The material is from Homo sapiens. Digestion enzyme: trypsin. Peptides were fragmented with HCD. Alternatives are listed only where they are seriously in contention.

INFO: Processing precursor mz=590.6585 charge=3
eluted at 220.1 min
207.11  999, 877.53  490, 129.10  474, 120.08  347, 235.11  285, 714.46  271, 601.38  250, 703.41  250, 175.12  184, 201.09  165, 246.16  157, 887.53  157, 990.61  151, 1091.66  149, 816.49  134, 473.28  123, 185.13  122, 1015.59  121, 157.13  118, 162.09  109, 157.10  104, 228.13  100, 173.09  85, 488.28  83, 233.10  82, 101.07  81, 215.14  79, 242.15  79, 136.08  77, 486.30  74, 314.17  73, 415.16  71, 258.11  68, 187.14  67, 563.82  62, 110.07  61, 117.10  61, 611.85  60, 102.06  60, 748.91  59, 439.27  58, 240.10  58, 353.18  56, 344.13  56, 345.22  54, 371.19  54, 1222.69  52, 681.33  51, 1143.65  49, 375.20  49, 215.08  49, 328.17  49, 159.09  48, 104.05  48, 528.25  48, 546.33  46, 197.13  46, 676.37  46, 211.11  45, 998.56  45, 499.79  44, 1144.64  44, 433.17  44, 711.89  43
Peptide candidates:
1) SFIAEMTIYIKQLGR 0.99
Mods: none
Molecular formula: C81H132N20O22S
Monoisotopic mass: 1768.9546 Da
Bonds covered: 12 of 14
Order not fixed by the main ion series: S1-F2, L13-G14
Peak assignments:
207.11,a2
877.53,y7
120.08,imm F
235.11,b2
714.46,y6
601.38,y5
175.12,y1
201.09,internal AE
990.61,y8
1091.66,y9
473.28,y4
185.13,internal IA
157.13,internal IA-CO
173.09,internal AE-CO
233.10,internal MT
101.07,imm Q
215.14,internal TI
242.15,internal QL
136.08,imm Y
314.17,internal IAE
187.14,internal TI-CO
611.85,y10 2+
102.06,imm E
439.27,y7 2+
345.22,y3
1222.69,y10
215.08,internal MT-H2O
104.05,imm M
546.33,y9 2+
197.13,internal TI-H2O
676.37,y11 2+
433.17,internal AEMT
711.89,y12 2+